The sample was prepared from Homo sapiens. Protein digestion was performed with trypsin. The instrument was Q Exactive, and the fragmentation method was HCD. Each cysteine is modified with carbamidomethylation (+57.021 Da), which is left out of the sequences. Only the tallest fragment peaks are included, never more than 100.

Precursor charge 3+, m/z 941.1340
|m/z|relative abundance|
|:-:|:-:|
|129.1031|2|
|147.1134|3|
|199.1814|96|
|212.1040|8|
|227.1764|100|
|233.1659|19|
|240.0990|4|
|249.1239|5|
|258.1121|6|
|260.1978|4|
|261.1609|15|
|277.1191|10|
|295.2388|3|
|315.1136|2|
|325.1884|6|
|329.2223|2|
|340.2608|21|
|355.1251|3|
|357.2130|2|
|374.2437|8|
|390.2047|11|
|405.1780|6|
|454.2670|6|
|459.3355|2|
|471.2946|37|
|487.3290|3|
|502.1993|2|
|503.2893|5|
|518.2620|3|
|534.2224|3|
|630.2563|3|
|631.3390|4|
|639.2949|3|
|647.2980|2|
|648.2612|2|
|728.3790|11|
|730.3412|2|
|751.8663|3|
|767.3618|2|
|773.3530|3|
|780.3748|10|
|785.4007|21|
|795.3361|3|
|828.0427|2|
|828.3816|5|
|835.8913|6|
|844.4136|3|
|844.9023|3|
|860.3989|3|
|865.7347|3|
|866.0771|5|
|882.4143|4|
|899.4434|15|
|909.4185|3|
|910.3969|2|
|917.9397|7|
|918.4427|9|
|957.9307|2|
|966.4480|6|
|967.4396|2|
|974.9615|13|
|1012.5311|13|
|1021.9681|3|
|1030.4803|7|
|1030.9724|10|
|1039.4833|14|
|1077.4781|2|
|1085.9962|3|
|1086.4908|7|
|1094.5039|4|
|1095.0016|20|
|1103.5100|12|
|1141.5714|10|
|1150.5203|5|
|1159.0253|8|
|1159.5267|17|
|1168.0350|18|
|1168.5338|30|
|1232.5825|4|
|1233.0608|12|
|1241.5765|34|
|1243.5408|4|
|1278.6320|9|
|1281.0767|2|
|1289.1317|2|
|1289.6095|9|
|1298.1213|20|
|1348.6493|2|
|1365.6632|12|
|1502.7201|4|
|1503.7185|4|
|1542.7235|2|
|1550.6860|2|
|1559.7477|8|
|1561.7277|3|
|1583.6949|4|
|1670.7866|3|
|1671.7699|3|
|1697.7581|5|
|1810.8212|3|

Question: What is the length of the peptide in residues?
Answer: Number of residues: 24.

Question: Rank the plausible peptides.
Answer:
  IIIFEQENFQGHSHELNGPCPNLK | 99%

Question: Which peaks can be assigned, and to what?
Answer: 147.1134 -> y1 | 260.1978 -> y2 | 374.2437 -> y3 | 471.2946 -> y4 | 728.3790 -> y6 | 785.4007 -> y7 | 899.4434 -> y8 | 1012.5311 -> y9 | 1141.5714 -> y10 | 1278.6320 -> y11 | 1365.6632 -> y12 | 1502.7201 -> y13 | 751.8663 -> y13²⁺ | 1559.7477 -> y14 | 780.3748 -> y14²⁺ | 844.4136 -> y15²⁺ | 917.9397 -> y16²⁺ | 974.9615 -> y17²⁺ | 1039.4833 -> y18²⁺ | 1103.5100 -> y19²⁺ | 1168.0350 -> y20²⁺ | 1241.5765 -> y21²⁺ | 828.0427 -> y21³⁺ | 1298.1213 -> y22²⁺ | 227.1764 -> b2 | 340.2608 -> b3 | 487.3290 -> b4 | 129.1031 -> y1-H2O | 357.2130 -> y3-NH3 | 454.2670 -> y4-NH3 | 882.4143 -> y8-NH3 | 1542.7235 -> y14-NH3 | 1670.7866 -> y15-NH3 | 835.8913 -> y15-NH3²⁺ | 909.4185 -> y16-NH3²⁺ | 966.4480 -> y17-NH3²⁺ | 1030.4803 -> y18-H2O²⁺ | 1030.9724 -> y18-NH3²⁺ | 1094.5039 -> y19-H2O²⁺ | 1095.0016 -> y19-NH3²⁺ | 1159.0253 -> y20-H2O²⁺ | 1159.5267 -> y20-NH3²⁺ | 1233.0608 -> y21-NH3²⁺ | 1289.6095 -> y22-NH3²⁺ | 199.1814 -> a2 | 459.3355 -> a4 | 212.1040 -> PN internal | 233.1659 -> IF-CO internal | 249.1239 -> FE-CO internal | 261.1609 -> IF internal | 277.1191 -> FE internal | 315.1136 -> GPC internal | 325.1884 -> PNL internal | 390.2047 -> IFE internal | 405.1780 -> FEQ internal | 503.2893 -> IIFE internal | 518.2620 -> IFEQ internal | 534.2224 -> FEQE internal | 828.3816 -> y21³⁺ M+1 | 918.4427 -> y16²⁺ M+1 | 1168.5338 -> y20²⁺ M+1 | 1503.7185 -> y13 M+1